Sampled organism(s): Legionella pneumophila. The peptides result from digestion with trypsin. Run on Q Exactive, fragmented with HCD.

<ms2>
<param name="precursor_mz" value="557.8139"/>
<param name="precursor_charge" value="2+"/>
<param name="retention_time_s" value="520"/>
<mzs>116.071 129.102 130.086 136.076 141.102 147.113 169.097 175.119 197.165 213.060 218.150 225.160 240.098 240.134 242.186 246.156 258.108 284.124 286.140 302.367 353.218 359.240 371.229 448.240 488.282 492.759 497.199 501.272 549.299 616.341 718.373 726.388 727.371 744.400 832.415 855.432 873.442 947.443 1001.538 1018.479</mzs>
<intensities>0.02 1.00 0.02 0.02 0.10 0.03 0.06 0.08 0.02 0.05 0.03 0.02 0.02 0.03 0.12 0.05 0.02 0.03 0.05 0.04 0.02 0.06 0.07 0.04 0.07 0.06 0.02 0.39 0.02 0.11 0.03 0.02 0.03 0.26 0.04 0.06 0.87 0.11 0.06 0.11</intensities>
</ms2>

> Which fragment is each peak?
175.119: y1 +R, 246.156: y2 +A, 359.240: y3 +I, 488.282: y4 +E, 616.341: y5 +Q, 744.400: y6 +Q, 873.442: y7 +E, 1001.538: y8 +K, 501.272: y8^2+, 242.186: b2 +IK, 371.229: b3 +E, 726.388: y6-H2O, 727.371: y6-NH3, 855.432: y7-H2O, 492.759: y8-NH3^2+, 225.160: b2-NH3, 353.218: b3-H2O, 549.299: precursor-NH3^2+, 240.098: EQ-H2O internal, 258.108: EQ internal

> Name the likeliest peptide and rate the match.
IKEQQEIAR
Certainty: high

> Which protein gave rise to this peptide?
Cell envelope integrity protein TolA (tolA, A0A2S6EZU4), residues 104 to 112; number of other genes with the same peptide: 1.

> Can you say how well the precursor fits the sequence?
Computed m/z 557.8144, giving -0.9 ppm error.